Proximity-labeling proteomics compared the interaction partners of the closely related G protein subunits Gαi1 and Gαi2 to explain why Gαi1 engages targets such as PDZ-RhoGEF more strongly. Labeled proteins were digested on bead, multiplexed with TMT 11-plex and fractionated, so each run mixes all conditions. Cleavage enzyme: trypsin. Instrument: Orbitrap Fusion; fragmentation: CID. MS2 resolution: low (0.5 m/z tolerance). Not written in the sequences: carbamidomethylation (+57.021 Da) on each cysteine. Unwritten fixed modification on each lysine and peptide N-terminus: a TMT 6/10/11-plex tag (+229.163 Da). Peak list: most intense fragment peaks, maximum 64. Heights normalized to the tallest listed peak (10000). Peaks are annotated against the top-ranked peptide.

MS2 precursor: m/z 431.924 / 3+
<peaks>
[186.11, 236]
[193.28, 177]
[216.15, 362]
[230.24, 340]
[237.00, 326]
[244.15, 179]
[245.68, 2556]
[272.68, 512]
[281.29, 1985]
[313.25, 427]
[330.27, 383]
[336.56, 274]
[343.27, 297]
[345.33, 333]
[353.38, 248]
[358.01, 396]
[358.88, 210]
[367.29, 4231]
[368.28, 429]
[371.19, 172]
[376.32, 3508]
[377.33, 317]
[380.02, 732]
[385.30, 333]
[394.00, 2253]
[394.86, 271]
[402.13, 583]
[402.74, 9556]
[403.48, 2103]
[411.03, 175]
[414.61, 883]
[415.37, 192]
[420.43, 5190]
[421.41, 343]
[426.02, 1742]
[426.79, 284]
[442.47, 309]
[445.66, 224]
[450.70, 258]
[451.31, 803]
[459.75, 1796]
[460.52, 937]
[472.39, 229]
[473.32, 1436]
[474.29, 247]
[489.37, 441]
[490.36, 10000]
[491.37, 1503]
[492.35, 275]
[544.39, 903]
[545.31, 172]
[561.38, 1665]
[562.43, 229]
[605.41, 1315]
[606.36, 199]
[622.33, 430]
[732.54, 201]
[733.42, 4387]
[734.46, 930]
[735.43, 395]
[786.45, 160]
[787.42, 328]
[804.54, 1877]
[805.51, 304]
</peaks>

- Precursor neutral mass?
  The neutral mass is 1292.750 Da, from (m/z − 1.00728) × 3.

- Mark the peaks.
  376.32,y1 +K
561.38,y3 +AN
281.29,y3 2+
345.33,y4 2+ +Q
343.27,b1 +L
605.41,b3 +FD
733.42,b4 +Q
367.29,b4 2+
459.75,b6 2+ +AN
544.39,y3-NH3
245.68,y2 2+ or b2 2+
394.00,b5-H2O 2+ or y5-H2O 2+
402.74,y5 2+ or b5 2+
473.32,y2-NH3 or b2-NH3
490.36,y2 or b2
804.54,y5 or b5
426.02,p-H2O 3+
377.33,y1 iso1
545.31,y3-NH3 iso1
562.43,y3 iso1
606.36,b3 iso1
734.46,b4 iso1

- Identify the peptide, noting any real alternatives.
  LFDQANK (90%)

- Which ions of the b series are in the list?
  b1, b3, b4 and b6.

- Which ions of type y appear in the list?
  y1, y3 and y4.